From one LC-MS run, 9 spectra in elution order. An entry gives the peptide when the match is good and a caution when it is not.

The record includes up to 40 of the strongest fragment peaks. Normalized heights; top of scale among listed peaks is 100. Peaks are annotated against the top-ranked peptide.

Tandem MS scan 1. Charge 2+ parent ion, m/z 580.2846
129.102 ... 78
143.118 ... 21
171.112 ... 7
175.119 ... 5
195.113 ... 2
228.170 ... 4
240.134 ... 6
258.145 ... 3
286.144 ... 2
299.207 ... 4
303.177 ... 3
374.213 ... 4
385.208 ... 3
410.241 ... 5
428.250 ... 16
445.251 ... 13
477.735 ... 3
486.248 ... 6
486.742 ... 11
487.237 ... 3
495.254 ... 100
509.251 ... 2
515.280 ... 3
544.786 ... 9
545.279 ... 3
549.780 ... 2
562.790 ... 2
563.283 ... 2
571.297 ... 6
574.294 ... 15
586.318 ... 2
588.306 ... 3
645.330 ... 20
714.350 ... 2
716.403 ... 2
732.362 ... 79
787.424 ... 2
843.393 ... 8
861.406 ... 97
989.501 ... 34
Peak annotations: y1 +R (175.119); y5 (588.306); y6 +K (716.403); y9++ +DDA (509.251); y5-NH3++ (286.144)
Assignment: AADDAKAENVR
ID confidence: uncertain
Neutral mass: 1158.555 Da
Another precursor seems to contribute: AVKESAEAAGAR/2 at m/z 580.31, with b2 (171.112); b3 (299.207); y3 (303.177); y4 (374.213); b4 (428.250); y5 (445.251); b5 (515.280); y6 (574.294); b6 (586.318); y7 (645.330); y8 (732.362); y9 (861.406); y10 (989.501)

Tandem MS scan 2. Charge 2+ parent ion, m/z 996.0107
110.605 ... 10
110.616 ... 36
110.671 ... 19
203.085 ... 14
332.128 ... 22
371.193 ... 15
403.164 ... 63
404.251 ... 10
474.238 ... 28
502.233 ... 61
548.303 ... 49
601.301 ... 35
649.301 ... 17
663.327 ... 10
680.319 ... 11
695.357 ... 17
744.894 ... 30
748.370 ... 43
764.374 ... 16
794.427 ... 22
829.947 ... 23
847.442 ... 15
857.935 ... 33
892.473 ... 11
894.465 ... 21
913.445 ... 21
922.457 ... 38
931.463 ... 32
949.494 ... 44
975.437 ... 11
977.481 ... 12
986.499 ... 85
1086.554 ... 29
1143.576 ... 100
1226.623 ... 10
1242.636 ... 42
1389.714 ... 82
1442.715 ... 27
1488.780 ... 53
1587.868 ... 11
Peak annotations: no ion series assigned
Assignment: none found
Neutral mass: 1990.007 Da

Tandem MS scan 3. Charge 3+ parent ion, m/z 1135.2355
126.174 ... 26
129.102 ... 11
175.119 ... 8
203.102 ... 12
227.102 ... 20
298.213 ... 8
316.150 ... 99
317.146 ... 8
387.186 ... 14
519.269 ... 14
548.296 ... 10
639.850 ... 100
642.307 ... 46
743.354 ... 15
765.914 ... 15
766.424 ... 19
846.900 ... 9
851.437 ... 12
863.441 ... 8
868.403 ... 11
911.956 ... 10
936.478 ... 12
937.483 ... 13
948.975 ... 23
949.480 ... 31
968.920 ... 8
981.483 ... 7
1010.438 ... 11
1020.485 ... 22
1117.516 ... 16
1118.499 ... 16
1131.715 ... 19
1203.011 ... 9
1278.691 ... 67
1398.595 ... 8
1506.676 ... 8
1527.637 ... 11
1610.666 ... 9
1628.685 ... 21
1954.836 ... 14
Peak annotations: no ion series assigned
Assignment: unknown
Neutral mass: 3402.685 Da

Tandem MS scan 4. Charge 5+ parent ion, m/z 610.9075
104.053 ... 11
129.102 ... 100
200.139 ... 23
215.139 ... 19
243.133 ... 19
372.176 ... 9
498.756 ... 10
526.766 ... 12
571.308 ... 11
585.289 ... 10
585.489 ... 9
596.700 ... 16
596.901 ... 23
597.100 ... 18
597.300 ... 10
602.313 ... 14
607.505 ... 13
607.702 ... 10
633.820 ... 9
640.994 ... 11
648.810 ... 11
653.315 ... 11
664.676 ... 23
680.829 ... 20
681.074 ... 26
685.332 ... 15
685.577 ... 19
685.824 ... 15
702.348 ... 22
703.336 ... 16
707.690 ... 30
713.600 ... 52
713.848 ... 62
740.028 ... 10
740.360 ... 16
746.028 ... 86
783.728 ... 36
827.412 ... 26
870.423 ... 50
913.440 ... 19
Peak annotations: no ion series assigned
Assignment: not identified
Neutral mass: 3049.501 Da

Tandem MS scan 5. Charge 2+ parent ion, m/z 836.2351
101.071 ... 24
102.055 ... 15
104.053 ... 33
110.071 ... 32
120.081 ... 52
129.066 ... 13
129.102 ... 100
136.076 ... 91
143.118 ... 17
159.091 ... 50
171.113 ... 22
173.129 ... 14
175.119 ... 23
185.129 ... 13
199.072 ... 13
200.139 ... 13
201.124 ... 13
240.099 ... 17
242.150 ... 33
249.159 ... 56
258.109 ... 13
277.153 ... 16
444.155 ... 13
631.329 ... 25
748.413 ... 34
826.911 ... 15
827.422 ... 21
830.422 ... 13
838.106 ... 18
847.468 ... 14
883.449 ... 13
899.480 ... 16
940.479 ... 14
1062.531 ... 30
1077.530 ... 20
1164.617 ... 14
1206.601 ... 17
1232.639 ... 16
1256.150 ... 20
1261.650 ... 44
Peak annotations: no ion series assigned
Assignment: no reliable match
Neutral mass: 1670.456 Da

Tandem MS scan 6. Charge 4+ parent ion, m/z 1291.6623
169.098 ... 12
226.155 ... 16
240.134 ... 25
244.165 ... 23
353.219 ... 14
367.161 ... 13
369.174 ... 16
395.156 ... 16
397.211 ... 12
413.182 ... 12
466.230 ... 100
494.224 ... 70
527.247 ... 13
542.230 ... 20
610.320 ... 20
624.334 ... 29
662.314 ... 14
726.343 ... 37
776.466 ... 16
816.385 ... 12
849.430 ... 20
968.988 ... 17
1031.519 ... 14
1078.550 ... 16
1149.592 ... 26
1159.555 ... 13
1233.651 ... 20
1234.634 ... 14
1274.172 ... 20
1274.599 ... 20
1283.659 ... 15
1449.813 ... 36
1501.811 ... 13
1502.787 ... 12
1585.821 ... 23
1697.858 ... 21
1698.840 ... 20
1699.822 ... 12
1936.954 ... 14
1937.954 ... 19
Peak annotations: no ion series assigned
Assignment: unassigned
Neutral mass: 5162.620 Da

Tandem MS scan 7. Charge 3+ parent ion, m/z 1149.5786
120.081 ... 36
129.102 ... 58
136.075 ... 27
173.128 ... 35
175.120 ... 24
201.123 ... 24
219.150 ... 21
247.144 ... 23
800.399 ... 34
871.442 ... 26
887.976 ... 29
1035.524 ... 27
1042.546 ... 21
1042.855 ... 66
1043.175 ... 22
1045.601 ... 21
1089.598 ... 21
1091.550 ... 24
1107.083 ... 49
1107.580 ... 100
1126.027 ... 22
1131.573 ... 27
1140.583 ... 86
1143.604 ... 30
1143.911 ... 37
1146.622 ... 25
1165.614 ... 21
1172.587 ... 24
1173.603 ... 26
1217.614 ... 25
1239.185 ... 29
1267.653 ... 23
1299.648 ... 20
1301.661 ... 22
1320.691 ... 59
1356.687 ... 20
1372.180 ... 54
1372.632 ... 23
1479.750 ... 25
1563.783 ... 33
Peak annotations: no ion series assigned
Assignment: no peptide assigned
Neutral mass: 3445.714 Da

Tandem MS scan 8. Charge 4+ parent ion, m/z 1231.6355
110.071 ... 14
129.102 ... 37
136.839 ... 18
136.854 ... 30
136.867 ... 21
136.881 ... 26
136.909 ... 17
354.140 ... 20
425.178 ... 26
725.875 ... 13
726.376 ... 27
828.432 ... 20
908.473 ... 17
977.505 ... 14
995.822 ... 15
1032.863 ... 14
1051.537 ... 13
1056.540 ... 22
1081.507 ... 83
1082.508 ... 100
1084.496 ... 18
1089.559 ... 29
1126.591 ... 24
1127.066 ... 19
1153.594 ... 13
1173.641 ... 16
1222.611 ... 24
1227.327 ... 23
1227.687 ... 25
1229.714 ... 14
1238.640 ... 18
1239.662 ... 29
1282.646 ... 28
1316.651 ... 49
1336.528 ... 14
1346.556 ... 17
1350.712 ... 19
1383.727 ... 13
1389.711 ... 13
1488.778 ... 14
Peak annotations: no ion series assigned
Assignment: no reliable match
Neutral mass: 4922.513 Da

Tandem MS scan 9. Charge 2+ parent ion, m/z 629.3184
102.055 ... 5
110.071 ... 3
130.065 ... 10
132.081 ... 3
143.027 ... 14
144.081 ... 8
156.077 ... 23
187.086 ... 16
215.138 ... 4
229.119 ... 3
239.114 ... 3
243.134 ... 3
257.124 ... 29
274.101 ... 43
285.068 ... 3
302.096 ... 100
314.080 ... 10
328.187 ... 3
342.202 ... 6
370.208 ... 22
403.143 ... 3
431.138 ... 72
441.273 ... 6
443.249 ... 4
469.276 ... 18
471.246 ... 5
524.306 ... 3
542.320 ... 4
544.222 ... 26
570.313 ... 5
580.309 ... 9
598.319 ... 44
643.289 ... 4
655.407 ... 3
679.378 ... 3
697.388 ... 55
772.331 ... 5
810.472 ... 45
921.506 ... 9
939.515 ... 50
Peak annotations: no ion series assigned
Assignment: unassigned
Neutral mass: 1256.622 Da

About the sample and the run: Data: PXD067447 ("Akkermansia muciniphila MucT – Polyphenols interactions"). Taxonomy: Akkermansia muciniphila ATCC BAA-835. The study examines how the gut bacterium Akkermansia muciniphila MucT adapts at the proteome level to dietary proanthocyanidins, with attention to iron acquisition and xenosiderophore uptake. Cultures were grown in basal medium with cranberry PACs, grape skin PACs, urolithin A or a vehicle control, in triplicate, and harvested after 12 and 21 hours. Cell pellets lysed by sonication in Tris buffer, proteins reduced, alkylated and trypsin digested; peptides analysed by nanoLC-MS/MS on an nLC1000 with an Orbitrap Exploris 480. Recorded for this sample: strain: MucT (ATCC BAA-835); material: cells; medium: basal medium; treatment: vehicle control; time: 21 h. Digest: trypsin. Instrument and fragmentation method: Orbitrap Exploris 480, HCD.